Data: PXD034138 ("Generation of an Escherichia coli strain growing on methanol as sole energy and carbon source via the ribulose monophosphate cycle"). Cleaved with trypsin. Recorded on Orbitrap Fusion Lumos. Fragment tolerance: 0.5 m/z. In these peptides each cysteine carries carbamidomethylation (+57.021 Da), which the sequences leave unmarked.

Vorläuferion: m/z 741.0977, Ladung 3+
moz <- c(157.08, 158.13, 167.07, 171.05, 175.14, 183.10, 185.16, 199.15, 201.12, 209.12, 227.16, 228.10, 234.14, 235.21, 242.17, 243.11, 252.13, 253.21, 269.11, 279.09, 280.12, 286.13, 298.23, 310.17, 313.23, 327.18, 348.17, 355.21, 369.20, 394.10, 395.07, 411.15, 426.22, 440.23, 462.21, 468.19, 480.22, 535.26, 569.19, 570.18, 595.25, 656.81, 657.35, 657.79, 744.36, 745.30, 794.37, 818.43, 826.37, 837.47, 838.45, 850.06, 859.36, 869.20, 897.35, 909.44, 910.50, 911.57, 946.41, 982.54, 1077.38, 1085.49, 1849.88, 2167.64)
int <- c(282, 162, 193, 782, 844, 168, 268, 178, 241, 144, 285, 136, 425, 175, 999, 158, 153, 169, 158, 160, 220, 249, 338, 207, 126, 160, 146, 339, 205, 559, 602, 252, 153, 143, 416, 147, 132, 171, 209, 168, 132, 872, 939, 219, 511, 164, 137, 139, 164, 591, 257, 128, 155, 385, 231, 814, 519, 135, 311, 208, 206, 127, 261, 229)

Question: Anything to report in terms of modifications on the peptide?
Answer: No.

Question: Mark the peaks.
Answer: 175.14 y1, 209.12 y3^2+, 280.12 y5^2+, 657.35 y6, 744.36 y7, 859.36 y8, 946.41 y9, 656.81 y12^2+, 171.05 b2, 242.17 b3, 355.21 b4, 468.19 b5, 794.37 b8, 909.44 b9, 426.22 b12^3+, 157.08 y1-18, 286.13 y2-17, 1085.49 y10-17, 327.18 a4, 440.23 a5, 745.30 y7 isotope, 910.50 b9 isotope

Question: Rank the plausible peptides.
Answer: AVALLAVRDPLRSDSVAALQR
Probability: 99%
Alternative assignments: none found